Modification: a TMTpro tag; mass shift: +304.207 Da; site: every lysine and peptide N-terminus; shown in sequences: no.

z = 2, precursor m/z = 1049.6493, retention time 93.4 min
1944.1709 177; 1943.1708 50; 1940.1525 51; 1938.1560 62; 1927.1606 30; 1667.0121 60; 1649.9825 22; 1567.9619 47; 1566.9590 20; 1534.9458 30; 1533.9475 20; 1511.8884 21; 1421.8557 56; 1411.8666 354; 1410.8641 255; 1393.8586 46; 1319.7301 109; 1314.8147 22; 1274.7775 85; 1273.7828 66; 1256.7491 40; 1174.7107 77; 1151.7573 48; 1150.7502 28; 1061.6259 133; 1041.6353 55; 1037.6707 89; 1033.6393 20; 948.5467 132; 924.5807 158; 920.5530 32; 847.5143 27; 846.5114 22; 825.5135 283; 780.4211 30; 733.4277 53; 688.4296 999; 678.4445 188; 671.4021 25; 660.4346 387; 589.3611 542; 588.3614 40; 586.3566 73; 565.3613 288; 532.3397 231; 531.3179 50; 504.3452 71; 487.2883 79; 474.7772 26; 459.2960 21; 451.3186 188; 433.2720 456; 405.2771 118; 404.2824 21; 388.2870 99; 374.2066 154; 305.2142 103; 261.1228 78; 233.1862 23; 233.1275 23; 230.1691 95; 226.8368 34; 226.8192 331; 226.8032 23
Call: QVGVPYIIVFLNK
P(correct): 99%
Also possible: none in contention
Modified residues: only the fixed ones
Formula: C89[13C]14H166N18[15N]4O23
Calculated mass: 2097.2847 Da
Error: -0.3 ppm
Cleavages seen: 11 of 12
Order not fixed by the main ion series: P5-Y6
Assignments:
233.13 → int(PY-CO)
261.12 → int(PY)
305.21 → cleaved tag
374.21 → int(PYI)
405.28 → a1
433.27 → b1
451.32 → y1
487.29 → int(PYII)
504.35 → a2
532.34 → b2
565.36 → y2
586.36 → int(PYIIV)
589.36 → b3
660.43 → y3-H2O
671.40 → b4-NH3
678.44 → y3
688.43 → b4
733.43 → int(PYIIVF)
825.51 → y4
920.55 → a6
924.58 → y5
948.55 → b6
1033.64 → a7
1037.67 → y6
1061.63 → b7
1150.75 → y7
1174.71 → b8
1256.75 → b9-NH3
1273.78 → b9
1274.78 → b9 M+1
1410.86 → y9
1411.87 → y9 M+1
1566.96 → y11

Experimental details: Enzyme: trypsin. The instrument used was Orbitrap Fusion Lumos.